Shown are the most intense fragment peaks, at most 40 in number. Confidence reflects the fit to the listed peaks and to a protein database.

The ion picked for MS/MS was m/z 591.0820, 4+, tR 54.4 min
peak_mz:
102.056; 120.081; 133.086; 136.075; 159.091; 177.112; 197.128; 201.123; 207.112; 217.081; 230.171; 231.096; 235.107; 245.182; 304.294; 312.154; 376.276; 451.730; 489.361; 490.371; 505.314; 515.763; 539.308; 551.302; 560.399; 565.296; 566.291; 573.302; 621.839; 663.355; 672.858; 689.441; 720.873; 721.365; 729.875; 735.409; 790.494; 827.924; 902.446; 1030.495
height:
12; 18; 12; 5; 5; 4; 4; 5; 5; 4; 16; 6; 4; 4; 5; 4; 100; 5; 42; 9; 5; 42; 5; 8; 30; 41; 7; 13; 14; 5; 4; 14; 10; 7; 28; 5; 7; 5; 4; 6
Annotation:
y1	376.276
y2	489.361
y2++	245.182
y3	560.399
y4	689.441
y5	790.494
b3	539.308
b6	902.446
b6++	451.730
b7++	515.763
b8++	565.296
b9++	621.839
b11++	729.875
b10-H2O++	663.355
b11-H2O++	720.873
b11-NH3++	721.365
SF-CO internal	207.112
TD internal	217.081
TE internal	231.096
SF internal	235.107
E immonium	102.056
F immonium	120.081
whole tag	230.171
Best match: (tmt)-TAHSFEQVLTDITEAIK(tmt), 0.99
PTMs: a TMT 6/10/11-plex tag on the N-terminus and a TMT 6/10/11-plex tag on K17
Elemental formula: C100[13C]8H175N23[15N]2O33
Monoisotopic mass: 2360.2993 Da
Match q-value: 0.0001
Order taken from the database: T1-H3, S4-E6, T10-D11

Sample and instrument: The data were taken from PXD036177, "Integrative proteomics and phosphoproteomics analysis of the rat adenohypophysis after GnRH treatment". Sampled organism(s): Rattus norvegicus. Experimental condition: material: adenohypophysis; multiplexed conditions: negative control and GnRH (gonadorelin) treated. The protease here was trypsin. The instrument in this experiment was Q Exactive HF; ions were fragmented by HCD.